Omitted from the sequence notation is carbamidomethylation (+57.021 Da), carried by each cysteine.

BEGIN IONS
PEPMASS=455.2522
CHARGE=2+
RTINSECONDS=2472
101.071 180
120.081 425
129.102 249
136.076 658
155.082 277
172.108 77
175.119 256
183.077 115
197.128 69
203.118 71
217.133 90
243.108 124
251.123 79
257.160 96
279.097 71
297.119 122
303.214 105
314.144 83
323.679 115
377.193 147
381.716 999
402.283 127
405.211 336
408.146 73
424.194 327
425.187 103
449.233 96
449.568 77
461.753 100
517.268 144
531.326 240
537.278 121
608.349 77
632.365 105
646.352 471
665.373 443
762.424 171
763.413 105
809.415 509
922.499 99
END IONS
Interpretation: FPGGFTKR
Certainty: 99%
Modifications: none
Formula: C43H64N12O10
Monoisotopic mass: 908.4868 Da
Precursor error: +3.3 ppm
Intensity explained: 32%
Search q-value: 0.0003
Interpreted peaks: 120.081 (imm. F), 175.119 (y1), 217.133 (a2), 303.214 (y2), 381.716 (y7 2+), 608.349 (y5), 665.373 (y6), 762.424 (y7)
Likely also present: QANQIYDEVKR (3+), giving 314.144 (b3), 402.283 (y3), 531.326 (y4), 646.352 (y5), 809.415 (y6), 922.499 (y7)

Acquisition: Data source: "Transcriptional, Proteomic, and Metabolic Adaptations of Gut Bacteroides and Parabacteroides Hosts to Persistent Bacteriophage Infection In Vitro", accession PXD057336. The proteins had been digested by trypsin. Run on Orbitrap Exploris 480, fragmented with HCD.